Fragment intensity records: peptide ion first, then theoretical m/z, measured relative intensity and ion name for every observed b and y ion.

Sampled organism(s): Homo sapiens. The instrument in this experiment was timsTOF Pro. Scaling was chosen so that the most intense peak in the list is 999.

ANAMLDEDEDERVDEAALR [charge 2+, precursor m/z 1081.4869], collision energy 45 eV
(388.165,489) "b4"
(430.277,449) "y4"
(559.320,999) "y5"
(860.345,469) "b8"
(989.388,999) "b9"
(1058.559,204) "y9"
(1603.654,204) "b14"

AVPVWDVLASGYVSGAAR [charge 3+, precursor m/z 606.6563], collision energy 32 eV
(246.156,351) "y2"
(317.193,197) "y3"
(367.234,58) "b4"
(374.215,414) "y4"
(461.247,999) "y5"
(560.315,516) "y6"
(633.328,207) "y13^2"
(668.340,117) "b6"
(723.378,207) "y7"
(767.409,117) "b7"
(780.400,367) "y8"
(867.432,356) "y9"
(938.469,250) "y10"
(1038.562,64) "b10"
(1051.553,335) "y11"
(1265.648,128) "y13"
(1572.806,53) "b16"

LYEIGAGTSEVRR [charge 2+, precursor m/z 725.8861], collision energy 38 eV
(277.155,569) "b2"
(331.220,187) "y2"
(406.197,812) "b3"
(430.288,894) "y3"
(519.281,276) "b4"
(559.331,195) "y4"
(576.303,503) "b5"
(646.363,300) "y5"
(647.340,171) "b6"
(747.411,114) "y6"
(804.432,414) "y7"
(805.409,422) "b8"
(875.469,455) "y8"
(932.491,999) "y9"
(1045.575,366) "y10"
(1174.617,276) "y11"
(1276.653,544) "b12"

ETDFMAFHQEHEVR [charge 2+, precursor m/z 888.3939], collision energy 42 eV
(274.187,252) "y2"
(346.124,443) "b3"
(403.230,712) "y3"
(493.193,408) "b4"
(540.289,999) "y4"
(624.233,339) "b5"
(669.331,521) "y5"
(695.271,330) "b6"
(797.390,573) "y6"
(842.339,730) "b7"
(934.449,400) "y7"
(979.398,96) "b8"
(1081.517,469) "y8"
(1107.456,191) "b9"
(1152.554,348) "y9"
(1236.499,191) "b10"
(1283.595,391) "y10"
(1430.663,226) "y11"

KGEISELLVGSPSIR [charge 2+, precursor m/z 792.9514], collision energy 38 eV
(315.166,573) "b3"
(428.250,617) "b4"
(472.288,999) "y4"
(559.320,176) "y5"
(616.341,852) "y6"
(644.325,147) "b6"
(715.410,558) "y7"
(757.409,720) "b7"
(828.494,338) "y8"
(941.578,353) "y9"
(1270.737,617) "y12"
(1410.784,720) "b14"

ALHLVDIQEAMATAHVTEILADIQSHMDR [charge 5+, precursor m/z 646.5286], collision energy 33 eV
(322.187,147) "b3"
(421.186,120) "y3"
(435.271,410) "b4"
(501.227,273) "y8^2"
(510.280,355) "b9^2"
(534.340,202) "b5"
(545.798,224) "b10^2"
(558.245,349) "y4"
(645.277,207) "y5"
(649.367,999) "b6"
(649.830,442) "y11^2"
(762.451,257) "b7"
(773.336,55) "y6"
(890.509,360) "b8"
(1001.447,169) "y8"
(1019.552,420) "b9"
(1072.484,131) "y9"

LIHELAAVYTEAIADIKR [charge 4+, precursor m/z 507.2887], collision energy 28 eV
(301.685,911) "y5^2"
(364.234,228) "b3"
(416.298,666) "y3"
(424.255,543) "b8^2"
(458.267,736) "y8^2"
(493.277,876) "b4"
(508.790,228) "y9^2"
(531.325,193) "y4"
(590.322,666) "y10^2"
(602.362,561) "y5"
(606.361,491) "b5"
(677.398,754) "b6"
(715.446,876) "y6"
(748.411,175) "b14^2"
(748.435,771) "b7"
(786.483,999) "y7"
(847.504,403) "b8"
(915.526,368) "y8"
(1016.573,245) "y9"

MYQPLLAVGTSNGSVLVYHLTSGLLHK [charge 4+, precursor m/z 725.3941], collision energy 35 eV
(284.172,557) "y2"
(295.111,212) "b2"
(397.256,495) "y3"
(423.170,336) "b3"
(503.296,637) "y9^2"
(510.340,698) "y4"
(567.361,522) "y5"
(584.827,451) "y10^2"
(633.307,88) "b5"
(634.362,371) "y11^2"
(654.393,212) "y6"
(690.904,194) "y12^2"
(740.438,451) "y13^2"
(746.391,469) "b6"
(755.441,186) "y7"
(783.954,486) "y14^2"
(812.464,380) "y15^2"
(817.428,389) "b7"
(868.525,97) "y8"
(869.486,106) "y16^2"
(913.002,212) "y17^2"
(916.496,203) "b8"
(963.526,88) "y18^2"
(973.518,557) "b9"
(992.037,999) "y19^2"
(1005.584,230) "y9"
(1041.571,97) "y20^2"
(1077.089,194) "y21^2"
(1133.631,389) "y22^2"
(1166.604,345) "b22^2"
(1168.647,106) "y10"
(1267.716,88) "y11"
(1380.800,194) "y12"

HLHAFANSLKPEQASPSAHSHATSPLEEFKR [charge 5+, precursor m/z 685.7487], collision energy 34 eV
(251.150,489) "b2"
(339.180,448) "b6^2"
(450.282,583) "y3"
(459.246,468) "b4"
(459.756,791) "y7^2"
(496.259,999) "b9^2"
(503.272,500) "y8^2"
(579.325,364) "y4"
(589.314,801) "y10^2"
(606.315,822) "b5"
(677.352,416) "b6"
(708.367,114) "y5"
(791.395,135) "b7"
(805.408,385) "y14^2"
(821.452,125) "y6"
(878.427,114) "b8"
(897.450,260) "y16^2"
(918.504,552) "y7"
(976.485,406) "y18^2"
(991.511,125) "b9"
(1012.508,229) "b19^2"
(1106.584,135) "y9"

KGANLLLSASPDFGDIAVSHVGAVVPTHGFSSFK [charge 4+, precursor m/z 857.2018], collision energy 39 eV
(371.204,828) "b4"
(478.282,999) "b10^2"
(484.288,280) "b5"
(504.251,670) "y9^2"
(553.785,341) "y10^2"
(597.372,280) "b6"
(667.349,292) "y13^2"
(672.335,366) "y6"
(710.456,292) "b7"
(716.883,634) "y14^2"
(785.412,755) "y15^2"
(797.488,804) "b8"
(809.394,317) "y7"
(828.928,256) "y16^2"
(868.525,280) "b9"
(910.442,268) "y8"
(955.557,402) "b10"
(1007.495,134) "y9"
(1028.036,889) "y20^2"
(1056.547,292) "y21^2"
(1111.084,122) "b23^2"
(1130.081,487) "y22^2"
(1333.690,207) "y13"

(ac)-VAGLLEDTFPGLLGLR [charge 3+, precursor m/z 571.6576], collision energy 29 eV
(383.229,244) "b4"
(496.313,139) "b5"
(544.809,999) "y10^2"
(609.330,244) "y11^2"
(625.356,354) "b6"
(665.872,633) "y12^2"
(722.414,261) "y13^2"
(750.925,279) "y14^2"
(1088.610,343) "y10"
(1217.652,337) "y11"
(1330.737,157) "y12"